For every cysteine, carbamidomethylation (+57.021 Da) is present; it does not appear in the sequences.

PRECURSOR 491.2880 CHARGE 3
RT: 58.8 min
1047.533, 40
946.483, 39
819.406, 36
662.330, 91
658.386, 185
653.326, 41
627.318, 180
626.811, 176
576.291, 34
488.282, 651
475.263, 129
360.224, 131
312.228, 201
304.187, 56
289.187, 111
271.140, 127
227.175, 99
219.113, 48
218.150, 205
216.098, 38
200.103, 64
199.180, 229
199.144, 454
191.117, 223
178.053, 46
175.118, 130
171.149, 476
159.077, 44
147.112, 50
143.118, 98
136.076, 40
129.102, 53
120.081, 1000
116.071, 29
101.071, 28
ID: VVLITGGSSGIGAAAAK - 99%
Mods: none; Chemical formula: C64H114N18O21; Calculated monoisotopic mass: 1470.8406 Da; Mass error: +1.1 ppm; Share of listed intensity explained: 57%; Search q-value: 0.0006
Peaks accounted for:
mz,ion
129.102,y1-18
147.112,y1
159.077,int. TG
171.149,a2
199.144,b2
199.180,int. LI-28
200.103,int. GAA
216.098,int. TGG
218.150,y2
227.175,int. LI
271.140,int. GAAA
289.187,y3
312.228,b3
360.224,y4
488.282,y6
658.386,y8
1047.533,y13

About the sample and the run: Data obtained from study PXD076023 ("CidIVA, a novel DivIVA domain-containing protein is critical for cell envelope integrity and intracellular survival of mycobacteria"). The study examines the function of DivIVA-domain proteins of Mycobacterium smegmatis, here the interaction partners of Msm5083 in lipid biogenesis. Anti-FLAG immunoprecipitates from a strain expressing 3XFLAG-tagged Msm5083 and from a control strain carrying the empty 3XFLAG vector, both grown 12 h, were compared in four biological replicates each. FLAG immunoprecipitation from cell lysates; reduction with TCEP, alkylation with iodoacetamide, trypsin digestion 16 h at 37 °C, C18 cleanup; LC-MS/MS on Orbitrap, Proteome Discoverer results. Recorded for this sample: organism: Mycobacterium smegmatis; material: cell lysate immunoprecipitate; treatment: anti-FLAG pull-down; time: 12 h growth. Protease: trypsin. Precursors were fragmented using HCD; instrument: orbitrap.